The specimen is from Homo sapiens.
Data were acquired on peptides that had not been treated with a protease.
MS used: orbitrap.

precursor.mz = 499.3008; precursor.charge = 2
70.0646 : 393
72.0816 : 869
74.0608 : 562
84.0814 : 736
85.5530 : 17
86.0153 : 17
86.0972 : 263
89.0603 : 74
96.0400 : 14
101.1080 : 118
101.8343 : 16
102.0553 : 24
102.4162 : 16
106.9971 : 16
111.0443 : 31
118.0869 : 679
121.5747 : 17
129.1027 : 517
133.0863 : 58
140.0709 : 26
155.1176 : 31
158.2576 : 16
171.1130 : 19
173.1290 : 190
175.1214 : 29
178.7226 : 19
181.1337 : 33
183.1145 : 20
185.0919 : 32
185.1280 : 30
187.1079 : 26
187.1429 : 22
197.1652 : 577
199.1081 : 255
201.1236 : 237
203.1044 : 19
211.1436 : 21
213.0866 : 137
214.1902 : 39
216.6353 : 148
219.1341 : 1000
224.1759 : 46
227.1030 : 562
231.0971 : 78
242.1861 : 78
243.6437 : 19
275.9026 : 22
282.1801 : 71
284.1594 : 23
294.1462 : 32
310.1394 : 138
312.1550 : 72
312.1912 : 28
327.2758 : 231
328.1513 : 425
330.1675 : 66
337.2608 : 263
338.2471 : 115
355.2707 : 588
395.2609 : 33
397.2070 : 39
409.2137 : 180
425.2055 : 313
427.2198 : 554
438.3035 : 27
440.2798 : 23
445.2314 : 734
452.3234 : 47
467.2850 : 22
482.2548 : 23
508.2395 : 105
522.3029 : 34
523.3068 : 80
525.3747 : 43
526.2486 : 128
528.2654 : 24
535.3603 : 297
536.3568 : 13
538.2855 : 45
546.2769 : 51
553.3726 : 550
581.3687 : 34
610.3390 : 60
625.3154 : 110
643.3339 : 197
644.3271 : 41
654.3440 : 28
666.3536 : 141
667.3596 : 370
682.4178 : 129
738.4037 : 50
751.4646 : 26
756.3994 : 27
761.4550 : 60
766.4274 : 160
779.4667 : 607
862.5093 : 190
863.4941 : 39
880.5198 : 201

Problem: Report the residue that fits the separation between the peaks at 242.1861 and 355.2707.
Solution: gap=113.0846; residue=leucine or isoleucine (L/I); residue mass=113.0841

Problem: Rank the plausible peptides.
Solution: KILPTPETV, 99%

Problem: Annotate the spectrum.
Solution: imm. P at 70.0646; imm. V at 72.0816; imm. T at 74.0608; imm. K-NH3 at 84.0814; imm. L/I at 86.0972; a1+ at 101.1080; imm. E at 102.0553; y1+ at 118.0869; int PT-CO at 171.1130; int PT at 199.1081; y2-H2O+ at 201.1236; int ET-CO at 203.1044; int LP at 211.1436; int ET-H2O at 213.0866; a2+ at 214.1902; y2+ at 219.1341; b2-H2O+ at 224.1759; int PE at 227.1030; int ET at 231.0971; b2+ at 242.1861; int TPE-H2O at 310.1394; int LPT at 312.1912; a3+ at 327.2758; int TPE at 328.1513; y3-H2O+ at 330.1675; b3-H2O+ at 337.2608; b3-NH3+ at 338.2471; b3+ at 355.2707; int PTPE at 425.2055; y4-H2O+ at 427.2198; y4+ at 445.2314; b4+ at 452.3234; a5+ at 525.3747; int PTPET at 526.2486; y5-H2O+ at 528.2654; b5-H2O+ at 535.3603; y5+ at 546.2769; b5+ at 553.3726; y6-H2O+ at 625.3154; y6+ at 643.3339; y7-H2O+ at 738.4037; b7-H2O+ at 761.4550; b7+ at 779.4667; b8-H2O+ at 862.5093; b8-NH3+ at 863.4941; b8+ at 880.5198

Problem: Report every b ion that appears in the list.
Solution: b2, b3, b4, b5, b7 and b8.